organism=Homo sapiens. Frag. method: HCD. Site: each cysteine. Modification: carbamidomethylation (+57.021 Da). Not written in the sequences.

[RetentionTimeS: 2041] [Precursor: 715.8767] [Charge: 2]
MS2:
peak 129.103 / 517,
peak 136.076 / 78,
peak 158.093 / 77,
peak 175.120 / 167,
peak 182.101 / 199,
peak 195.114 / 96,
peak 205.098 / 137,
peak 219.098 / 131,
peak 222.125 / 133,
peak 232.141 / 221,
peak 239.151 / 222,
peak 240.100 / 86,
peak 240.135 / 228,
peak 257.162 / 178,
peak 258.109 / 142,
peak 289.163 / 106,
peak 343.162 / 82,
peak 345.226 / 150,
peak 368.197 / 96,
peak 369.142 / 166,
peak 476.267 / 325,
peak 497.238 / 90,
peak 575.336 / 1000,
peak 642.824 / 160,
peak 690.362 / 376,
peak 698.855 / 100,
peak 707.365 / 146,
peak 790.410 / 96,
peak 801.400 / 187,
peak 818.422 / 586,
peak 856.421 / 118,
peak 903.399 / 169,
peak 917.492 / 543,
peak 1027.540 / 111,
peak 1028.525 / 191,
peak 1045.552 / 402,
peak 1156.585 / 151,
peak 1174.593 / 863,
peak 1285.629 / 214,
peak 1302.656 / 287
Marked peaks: 175.120 = y1, 232.141 = y2, 345.226 = y3, 476.267 = y4, 575.336 = y5, 690.362 = y6, 818.422 = y7, 917.492 = y8, 1045.552 = y9, 1174.593 = y10, 1302.656 = y11, 257.162 = b2, 856.421 = b7, 158.093 = y1-NH3, 801.400 = y7-NH3, 1027.540 = y9-H2O, 1028.525 = y9-NH3, 1156.585 = y10-H2O, 1285.629 = y11-NH3, 642.824 = y11-H2O++, 239.151 = b2-H2O, 240.135 = b2-NH3, 368.197 = b3-H2O, 497.238 = b4-NH3, 707.365 = precursor-NH3++, 240.100 = internal-QE-H2O, 258.109 = internal-QE, 343.162 = internal-VQD
Suggested sequence: KQEQVQDVMLGR (0.99)
Modifications: none
Monoisotopic mass: 1429.7347 Da
Error: +2.9 ppm
Neutral mass: 1429.739 Da
Order not shown by the fragments: none